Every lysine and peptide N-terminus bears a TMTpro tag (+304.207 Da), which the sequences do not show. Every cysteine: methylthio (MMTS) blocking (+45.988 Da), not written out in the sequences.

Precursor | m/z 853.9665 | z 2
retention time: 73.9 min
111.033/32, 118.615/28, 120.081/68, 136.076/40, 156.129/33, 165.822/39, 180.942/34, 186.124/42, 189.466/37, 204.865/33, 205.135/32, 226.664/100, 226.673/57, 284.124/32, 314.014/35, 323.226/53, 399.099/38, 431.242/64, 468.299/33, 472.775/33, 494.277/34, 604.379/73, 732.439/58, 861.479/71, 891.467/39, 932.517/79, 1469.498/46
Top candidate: WIQEAETTVNVL [fair, 65%] or anything else [speculative, 35%]
Measured neutral mass: 1705.918 Da
Peak labels: 932.52: b5+, 604.38: b2+, 861.48: b4+, 732.44: b3+

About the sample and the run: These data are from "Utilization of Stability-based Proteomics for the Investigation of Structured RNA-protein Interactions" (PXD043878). organism=Homo sapiens. Sample conditions: strain: LNCaP; material: nuclear lysate. Digested with trypsin. Instrument: Orbitrap Exploris 480; fragmentation: HCD.